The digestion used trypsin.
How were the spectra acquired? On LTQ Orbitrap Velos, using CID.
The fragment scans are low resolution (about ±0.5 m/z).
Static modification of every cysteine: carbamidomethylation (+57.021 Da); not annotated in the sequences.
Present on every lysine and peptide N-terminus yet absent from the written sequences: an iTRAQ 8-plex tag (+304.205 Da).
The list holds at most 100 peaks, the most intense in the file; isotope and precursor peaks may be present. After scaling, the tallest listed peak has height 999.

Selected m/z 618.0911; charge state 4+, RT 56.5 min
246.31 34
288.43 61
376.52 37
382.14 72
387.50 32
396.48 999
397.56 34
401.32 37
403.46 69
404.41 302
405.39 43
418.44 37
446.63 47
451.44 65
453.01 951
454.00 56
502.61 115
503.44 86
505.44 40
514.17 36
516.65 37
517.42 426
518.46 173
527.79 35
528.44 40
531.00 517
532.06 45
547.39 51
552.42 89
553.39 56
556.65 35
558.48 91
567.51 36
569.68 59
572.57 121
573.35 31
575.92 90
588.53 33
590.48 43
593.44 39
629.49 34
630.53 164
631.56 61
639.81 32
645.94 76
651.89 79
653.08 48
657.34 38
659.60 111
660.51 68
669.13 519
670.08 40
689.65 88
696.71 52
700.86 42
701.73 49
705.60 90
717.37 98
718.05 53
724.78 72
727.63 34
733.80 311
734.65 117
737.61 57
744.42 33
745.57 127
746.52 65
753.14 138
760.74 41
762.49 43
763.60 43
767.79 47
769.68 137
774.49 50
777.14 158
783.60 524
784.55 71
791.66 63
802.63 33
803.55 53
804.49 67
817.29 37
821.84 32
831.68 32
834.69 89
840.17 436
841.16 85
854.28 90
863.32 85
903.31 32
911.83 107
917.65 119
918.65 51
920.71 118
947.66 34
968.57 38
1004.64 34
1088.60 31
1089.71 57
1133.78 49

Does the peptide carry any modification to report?
Yes, oxidation on M10.

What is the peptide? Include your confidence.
{"VILDGDSEEM[Oxidation]GVIPSKR": 0.99}

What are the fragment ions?
791.66 y4, 396.48 y4^2, 453.01 y5^2, 502.61 y6^2, 531.00 y7^2, 669.13 y9^2, 777.14 y11^2, 834.69 y12^2, 863.32 y13^2, 575.92 y13^3, 920.71 y14^2, 689.65 y16^3, 404.41 b1, 517.42 b2, 630.53 b3, 745.57 b4, 802.63 b5, 917.65 b6, 1004.64 b7, 1133.78 b8, 705.60 b10^2, 783.60 b12^2, 840.17 b13^2, 590.48 y2-NH3, 558.48 b8-H2O^2, 733.80 y10^2 or b11^2, 405.39 b1 iso1, 518.46 b2 iso1, 631.56 b3 iso1, 746.52 b4 iso1, 918.65 b6 iso1

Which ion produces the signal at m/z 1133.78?
The peak at m/z 1133.78 is b8: the first 8 residues (VILDGDSE), charge 1+.

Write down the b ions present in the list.
b1, b2, b3, b4, b5, b6, b7, b8, b10, b12 and b13.

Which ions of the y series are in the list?
y4, y5, y6, y7, y9, y11, y12, y13, y14 and y16.